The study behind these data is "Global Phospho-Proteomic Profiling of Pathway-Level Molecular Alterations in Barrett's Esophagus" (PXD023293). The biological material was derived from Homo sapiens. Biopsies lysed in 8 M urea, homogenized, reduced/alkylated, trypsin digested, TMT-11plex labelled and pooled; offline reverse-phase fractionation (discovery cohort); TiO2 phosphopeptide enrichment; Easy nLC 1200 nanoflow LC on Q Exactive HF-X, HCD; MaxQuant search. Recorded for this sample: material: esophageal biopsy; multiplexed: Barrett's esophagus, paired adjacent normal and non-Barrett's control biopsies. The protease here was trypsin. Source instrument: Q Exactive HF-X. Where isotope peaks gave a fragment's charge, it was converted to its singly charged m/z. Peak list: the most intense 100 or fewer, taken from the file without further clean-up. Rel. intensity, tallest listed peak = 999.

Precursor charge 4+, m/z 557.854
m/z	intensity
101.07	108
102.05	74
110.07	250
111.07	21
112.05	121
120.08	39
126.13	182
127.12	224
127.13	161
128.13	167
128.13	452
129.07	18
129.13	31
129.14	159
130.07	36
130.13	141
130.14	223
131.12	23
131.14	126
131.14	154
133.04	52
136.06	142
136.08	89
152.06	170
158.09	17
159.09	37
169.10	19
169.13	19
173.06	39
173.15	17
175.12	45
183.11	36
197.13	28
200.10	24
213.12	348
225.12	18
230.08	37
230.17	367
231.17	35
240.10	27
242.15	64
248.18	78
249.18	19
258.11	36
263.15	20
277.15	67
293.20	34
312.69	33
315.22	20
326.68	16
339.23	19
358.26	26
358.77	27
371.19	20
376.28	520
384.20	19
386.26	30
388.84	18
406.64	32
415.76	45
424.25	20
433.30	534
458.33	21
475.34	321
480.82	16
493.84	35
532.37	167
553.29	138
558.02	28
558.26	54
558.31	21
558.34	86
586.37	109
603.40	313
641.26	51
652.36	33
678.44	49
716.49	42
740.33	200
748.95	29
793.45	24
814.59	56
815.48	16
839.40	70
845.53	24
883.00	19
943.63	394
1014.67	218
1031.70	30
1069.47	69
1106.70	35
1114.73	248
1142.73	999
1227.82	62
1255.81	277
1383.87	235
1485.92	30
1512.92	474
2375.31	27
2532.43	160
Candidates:
1) K(+229.16)K(+229.16)VEAQLQELQVK(+229.16) 0.95
Molecular formula: C92[13C]12H181N22[15N]3O27
Monoisotopic mass: 2227.3872 Da
Species: Homo sapiens
Measured neutral mass: 2227.387 Da
Interpreted peaks: immonium Q at 101.07, immonium E at 102.05, reporter ion at 126.13, reporter ion at 127.12, reporter ion at 127.13, reporter ion at 128.13, reporter ion at 128.13, reporter ion at 129.13, reporter ion at 129.14, reporter ion at 130.13, reporter ion at 130.14, reporter ion at 131.14, reporter ion at 131.14, internal-AQ at 200.10, cleaved tag at 230.17, cleaved tag isotope at 231.17, internal-QE-18 at 240.10, internal-QL at 242.15, internal-QE at 258.11, b4^3 at 315.22, b2^2 at 358.26, internal-LQE at 371.19, y1 at 376.28, y2 at 475.34, y3-17 at 586.37, y3 at 603.40, y4 at 716.49, b3 at 814.59, y5 at 845.53, b4 at 943.63, b5 at 1014.67, a6 at 1114.73, b6 at 1142.73, a7 at 1227.82, b7 at 1255.81, b8 at 1383.87, b9 at 1512.92